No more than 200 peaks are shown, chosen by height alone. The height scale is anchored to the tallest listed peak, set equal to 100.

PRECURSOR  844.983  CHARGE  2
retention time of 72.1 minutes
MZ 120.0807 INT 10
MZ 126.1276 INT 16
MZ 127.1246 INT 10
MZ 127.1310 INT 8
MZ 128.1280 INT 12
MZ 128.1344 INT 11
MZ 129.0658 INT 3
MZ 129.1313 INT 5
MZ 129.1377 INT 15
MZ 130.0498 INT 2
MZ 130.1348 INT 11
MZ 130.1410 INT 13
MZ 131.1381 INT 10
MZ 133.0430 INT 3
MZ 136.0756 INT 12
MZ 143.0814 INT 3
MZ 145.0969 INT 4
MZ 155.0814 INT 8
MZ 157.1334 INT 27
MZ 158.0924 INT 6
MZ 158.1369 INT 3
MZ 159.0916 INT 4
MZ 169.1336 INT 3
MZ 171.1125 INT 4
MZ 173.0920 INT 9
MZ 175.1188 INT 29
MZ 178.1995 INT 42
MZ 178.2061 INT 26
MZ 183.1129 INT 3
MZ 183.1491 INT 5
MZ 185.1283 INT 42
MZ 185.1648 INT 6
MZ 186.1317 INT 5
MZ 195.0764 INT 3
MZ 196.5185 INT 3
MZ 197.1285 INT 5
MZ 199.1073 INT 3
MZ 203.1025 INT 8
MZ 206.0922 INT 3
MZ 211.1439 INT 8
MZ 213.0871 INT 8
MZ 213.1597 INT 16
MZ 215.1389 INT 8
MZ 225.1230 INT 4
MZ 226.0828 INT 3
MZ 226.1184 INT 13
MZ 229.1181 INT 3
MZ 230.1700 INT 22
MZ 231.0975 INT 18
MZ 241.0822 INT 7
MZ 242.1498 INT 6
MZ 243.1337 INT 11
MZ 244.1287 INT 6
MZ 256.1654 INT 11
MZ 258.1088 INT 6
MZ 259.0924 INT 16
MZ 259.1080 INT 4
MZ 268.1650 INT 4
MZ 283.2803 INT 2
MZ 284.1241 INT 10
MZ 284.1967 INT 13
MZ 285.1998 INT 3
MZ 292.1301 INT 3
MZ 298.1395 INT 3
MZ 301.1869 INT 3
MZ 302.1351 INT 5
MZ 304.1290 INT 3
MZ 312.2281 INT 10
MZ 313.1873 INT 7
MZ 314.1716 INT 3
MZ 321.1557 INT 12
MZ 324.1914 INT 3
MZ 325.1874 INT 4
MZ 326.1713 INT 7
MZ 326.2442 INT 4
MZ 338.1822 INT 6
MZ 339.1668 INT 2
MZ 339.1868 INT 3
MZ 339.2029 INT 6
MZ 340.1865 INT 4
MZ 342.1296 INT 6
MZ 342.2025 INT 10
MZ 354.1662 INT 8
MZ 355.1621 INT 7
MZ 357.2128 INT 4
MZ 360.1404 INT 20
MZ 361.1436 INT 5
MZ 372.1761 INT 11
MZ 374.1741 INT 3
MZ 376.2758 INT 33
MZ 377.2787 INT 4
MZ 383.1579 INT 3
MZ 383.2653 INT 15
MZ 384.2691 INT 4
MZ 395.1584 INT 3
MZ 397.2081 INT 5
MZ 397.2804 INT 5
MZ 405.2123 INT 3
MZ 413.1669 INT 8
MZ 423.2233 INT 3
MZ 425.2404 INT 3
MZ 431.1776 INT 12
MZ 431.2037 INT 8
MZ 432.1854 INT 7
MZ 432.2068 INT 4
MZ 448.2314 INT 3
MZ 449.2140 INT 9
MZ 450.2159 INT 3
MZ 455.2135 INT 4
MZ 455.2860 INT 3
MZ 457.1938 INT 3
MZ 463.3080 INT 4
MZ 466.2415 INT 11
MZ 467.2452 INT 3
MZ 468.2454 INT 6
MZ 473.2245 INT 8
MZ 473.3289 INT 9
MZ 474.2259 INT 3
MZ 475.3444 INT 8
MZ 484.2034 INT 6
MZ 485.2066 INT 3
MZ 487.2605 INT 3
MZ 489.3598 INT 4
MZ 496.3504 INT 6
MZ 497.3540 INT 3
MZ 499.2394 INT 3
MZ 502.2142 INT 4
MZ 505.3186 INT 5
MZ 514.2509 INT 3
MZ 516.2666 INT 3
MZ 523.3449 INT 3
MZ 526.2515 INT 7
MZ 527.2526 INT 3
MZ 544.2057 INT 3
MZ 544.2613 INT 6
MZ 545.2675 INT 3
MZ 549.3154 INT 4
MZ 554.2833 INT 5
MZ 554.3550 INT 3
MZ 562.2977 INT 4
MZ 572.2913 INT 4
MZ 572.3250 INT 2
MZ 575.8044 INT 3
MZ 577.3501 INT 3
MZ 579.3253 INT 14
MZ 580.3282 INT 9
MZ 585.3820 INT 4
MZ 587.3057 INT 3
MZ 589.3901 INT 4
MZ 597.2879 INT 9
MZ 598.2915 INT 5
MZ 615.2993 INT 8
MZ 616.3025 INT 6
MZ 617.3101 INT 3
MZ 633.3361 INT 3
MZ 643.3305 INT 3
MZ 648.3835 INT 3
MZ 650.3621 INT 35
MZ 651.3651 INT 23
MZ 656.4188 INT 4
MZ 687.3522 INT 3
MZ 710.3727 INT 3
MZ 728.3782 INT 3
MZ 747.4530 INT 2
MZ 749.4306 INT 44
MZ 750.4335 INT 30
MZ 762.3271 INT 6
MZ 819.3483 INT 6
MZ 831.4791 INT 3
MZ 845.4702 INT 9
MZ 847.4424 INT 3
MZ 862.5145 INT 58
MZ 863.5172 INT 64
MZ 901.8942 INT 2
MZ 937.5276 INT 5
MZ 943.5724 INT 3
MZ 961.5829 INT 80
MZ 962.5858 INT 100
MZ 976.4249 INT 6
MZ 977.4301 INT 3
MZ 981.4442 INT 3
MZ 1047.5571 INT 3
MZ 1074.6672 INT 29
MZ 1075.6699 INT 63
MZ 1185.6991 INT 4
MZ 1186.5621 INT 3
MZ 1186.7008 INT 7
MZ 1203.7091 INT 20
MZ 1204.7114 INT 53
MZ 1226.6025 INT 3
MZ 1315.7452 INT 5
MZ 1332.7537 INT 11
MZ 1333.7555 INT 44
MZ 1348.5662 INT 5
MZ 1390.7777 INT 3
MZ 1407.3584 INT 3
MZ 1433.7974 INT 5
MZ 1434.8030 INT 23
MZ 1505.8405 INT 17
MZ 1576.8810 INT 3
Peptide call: LAATEEIVIVAIQYR
Conf.: very high
Chemical formula: C77H129N19O23
Monoisotopic mass: 1687.9509 Da
Intensity explained: 51%
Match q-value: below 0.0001
Protein match: Pyrethroid hydrolase Ces2a (Ces2a, Q8QZR3)
Residues: 163-177
Precursor neutral mass: 1687.951 Da
Order taken from the database: L1-A2
Interpreted peaks:
y(1)	175.1188
y(2)	338.1822
y(3)	466.2415
y(4)	579.3253
y(5)	650.3621
y(6)	749.4306
y(7)	862.5145
y(8)	961.5829
y(9)	1074.6672
y(10)	1203.7091
y(11)	1332.7537
y(12)	1433.7974
b(2)	185.1283
b(3)	256.1654
b(4)	357.2128
b(6)	615.2993
b(7)	728.3782
y(1)-NH3	158.0924
y(2)-NH3	321.1557
y(3)-H2O	448.2314
y(3)-NH3	449.2140
y(4)-NH3	562.2977
y(5)-NH3	633.3361
y(10)-H2O	1185.6991
b(4)-H2O	339.2029
b(5)-H2O	468.2454
b(6)-H2O	597.2879
b(7)-H2O	710.3727
a(2)	157.1334
a(6)	587.3057
internal AAT-H2O	226.1184
internal AAT	244.1287
internal ATE-H2O	284.1241
internal IVA	284.1967
internal ATE	302.1351
internal VIV	312.2281
internal AIQ	313.1873
internal EIV-H2O	324.1914
internal IVI	326.2442
internal TEE-H2O	342.1296
internal EIV	342.2025
internal EEI-H2O	354.1662
internal TEE	360.1404
internal EEI	372.1761
internal VIVA	383.2653
internal IVAI	397.2804
internal IQY	405.2123
internal ATEE	431.1776
internal EIVI	455.2860
internal TEEI	473.2245
Y immonium	136.0756
reporter	126.1276
reporter	127.1246
reporter	127.1310
reporter	128.1280
reporter	128.1344
reporter	129.1313
reporter	129.1377
reporter	130.1348
reporter	130.1410
reporter	131.1381
a(2) isotope	158.1369
b(2) isotope	186.1317
internal IVA isotope	285.1998
y(2) isotope	339.1868
internal TEE isotope	361.1436
internal VIVA isotope	384.2691
internal ATEE isotope	432.1854
y(3)-NH3 isotope	450.2159
y(3) isotope	467.2452
internal TEEI isotope	474.2259
y(4) isotope	580.3282
b(6)-H2O isotope	598.2915
b(6) isotope	616.3025
b(6) 2nd isotope	617.3101
y(5) isotope	651.3651
y(6) isotope	750.4335
y(7) isotope	863.5172

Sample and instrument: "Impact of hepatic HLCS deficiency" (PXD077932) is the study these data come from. Sample origin: Mus musculus. Sample details: run type: fraction series; material: liver; genotype: Hlcs floxed; time: 24 h fasted; tmt mix: eGFP-injected control and iCre-injected Hlcs liver knockout; fraction: 16. Proteins were proteolysed with trypsin. Acquired on Orbitrap Fusion Lumos with HCD.